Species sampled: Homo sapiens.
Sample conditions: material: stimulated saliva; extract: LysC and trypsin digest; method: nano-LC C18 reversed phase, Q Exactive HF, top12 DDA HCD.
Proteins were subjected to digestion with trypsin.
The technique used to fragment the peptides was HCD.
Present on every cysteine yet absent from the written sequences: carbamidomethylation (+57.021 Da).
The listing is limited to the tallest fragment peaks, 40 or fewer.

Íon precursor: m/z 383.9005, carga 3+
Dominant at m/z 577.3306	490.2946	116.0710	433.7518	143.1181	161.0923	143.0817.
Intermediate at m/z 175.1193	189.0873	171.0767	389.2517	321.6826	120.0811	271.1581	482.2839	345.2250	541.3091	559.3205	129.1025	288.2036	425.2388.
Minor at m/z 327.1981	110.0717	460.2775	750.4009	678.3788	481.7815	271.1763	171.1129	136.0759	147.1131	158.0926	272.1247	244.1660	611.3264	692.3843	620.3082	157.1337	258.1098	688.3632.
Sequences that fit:
1. GLIVREHGIR 99%
Modifications: none; Formula: C50H88N18O13; Monoisotopic mass: 1148.6778 Da; Explained intensity: 43%; Bond coverage: 7 of 9; Precursor neutral mass: 1148.680 Da
Fragment assignments: y(1) at 175.12; y(2) at 288.20; y(3) at 345.23; y(4) at 482.28; y(5) at 611.33; y(7)^2 at 433.75; y(8)^2 at 490.29; y(8)^3 at 327.20; b(2) at 171.11; y(1)-17 at 158.09; y(2)-17 at 271.18; y(6)-17 at 750.40; y(7)-17^2 at 425.24; y(8)-17^2 at 481.78; a(2) at 143.12; Imm-H at 110.07